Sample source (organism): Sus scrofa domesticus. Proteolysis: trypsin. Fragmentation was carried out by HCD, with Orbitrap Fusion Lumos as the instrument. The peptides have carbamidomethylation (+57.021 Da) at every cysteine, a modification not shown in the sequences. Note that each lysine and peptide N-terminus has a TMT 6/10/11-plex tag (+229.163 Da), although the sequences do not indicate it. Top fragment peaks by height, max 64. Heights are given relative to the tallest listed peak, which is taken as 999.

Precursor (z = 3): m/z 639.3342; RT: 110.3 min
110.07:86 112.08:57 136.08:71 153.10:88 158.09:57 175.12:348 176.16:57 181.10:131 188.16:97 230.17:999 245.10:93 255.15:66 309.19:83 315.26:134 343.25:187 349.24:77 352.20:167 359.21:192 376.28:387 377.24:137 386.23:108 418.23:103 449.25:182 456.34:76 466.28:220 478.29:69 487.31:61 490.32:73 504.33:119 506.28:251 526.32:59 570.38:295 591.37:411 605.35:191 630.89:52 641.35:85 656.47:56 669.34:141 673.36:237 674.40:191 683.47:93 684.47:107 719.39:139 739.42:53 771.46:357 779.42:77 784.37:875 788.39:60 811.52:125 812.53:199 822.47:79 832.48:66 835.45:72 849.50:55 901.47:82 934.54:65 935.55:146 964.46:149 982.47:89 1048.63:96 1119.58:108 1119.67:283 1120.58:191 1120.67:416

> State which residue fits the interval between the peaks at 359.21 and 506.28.
gap=147.07; residue=phenylalanine (F); residue mass=147.07

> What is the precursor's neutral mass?
Applying (m/z − 1.00728) × 3 yields 1914.981 Da.

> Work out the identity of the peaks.
136.08 Y immonium, 230.17 cleaved tag, 359.21 b1, 376.28 y1, 386.23 y5-CH4SO++, 418.23 y5++, 478.29 a2, 487.31 y2-NH3, 504.33 y2, 506.28 b2, 591.37 y3, 641.35 a3, 669.34 b3, 674.40 y4-CH4SO, 771.46 y5-CH4SO, 784.37 b4, 835.45 y5, 964.46 b6-H2O, 982.47 b6

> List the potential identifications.
EFYDPTVPM[+15.9949]SQK (prob. 99%)
Probably mixed in: LLNIQPPPR/2 at m/z 638.90, with 175.12 y1, 456.34 b2, 466.28 y4, 570.38 b3, 683.47 b4, 811.52 b5, 934.54 y8